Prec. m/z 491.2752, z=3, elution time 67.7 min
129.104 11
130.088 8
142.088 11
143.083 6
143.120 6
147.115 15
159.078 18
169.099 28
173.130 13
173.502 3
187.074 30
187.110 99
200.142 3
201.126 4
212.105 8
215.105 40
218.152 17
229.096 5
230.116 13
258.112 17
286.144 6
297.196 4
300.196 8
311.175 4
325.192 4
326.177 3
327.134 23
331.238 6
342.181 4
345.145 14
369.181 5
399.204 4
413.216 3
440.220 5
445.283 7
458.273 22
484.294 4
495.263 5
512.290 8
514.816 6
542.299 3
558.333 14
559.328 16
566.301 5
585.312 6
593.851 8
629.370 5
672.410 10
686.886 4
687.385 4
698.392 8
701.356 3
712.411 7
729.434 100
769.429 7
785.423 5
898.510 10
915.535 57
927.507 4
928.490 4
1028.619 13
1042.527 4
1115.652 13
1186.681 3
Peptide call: VDAASLK[+58.0055]GLNNLAK 0.75
Identified fragments: 129.104 [y1-H2O+], 130.088 [y1-NH3+], 143.083 [internal-AA], 147.115 [y1+], 159.078 [internal-AS], 187.074 [internal-DA], 187.110 [a2+], 200.142 [y2-H2O+], 201.126 [y2-NH3+], 212.105 [internal-AAS-H2O], 215.105 [b2+], 218.152 [y2+], 229.096 [internal-NN], 230.116 [internal-AAS], 258.112 [internal-DAA], 286.144 [b3+], 300.196 [internal-LK[+58.0055]], 331.238 [y3+], 342.181 [internal-LNN], 345.145 [internal-DAAS], 399.204 [internal-GLNN], 413.216 [internal-NNLA], 445.283 [y4+], 458.273 [y8++], 514.816 [y9++], 542.299 [y5-NH3+], 558.333 [y10++], 559.328 [y5+], 593.851 [y11++], 629.370 [y12++], 672.410 [y6+], 686.886 [y13++], 687.385 [y13++ 13C], 712.411 [y7-NH3+], 729.434 [y7+], 898.510 [y8-NH3+], 915.535 [y8+], 1028.619 [y9+], 1115.652 [y10+]

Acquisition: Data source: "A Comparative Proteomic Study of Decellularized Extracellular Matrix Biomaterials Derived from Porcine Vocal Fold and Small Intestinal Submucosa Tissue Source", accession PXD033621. The sample material stems from Sus scrofa. Experimental condition: material: small intestinal submucosa; treatment: decellularized (commercial). The peptides come from proteins digested with trypsin. Recorded on Orbitrap Fusion.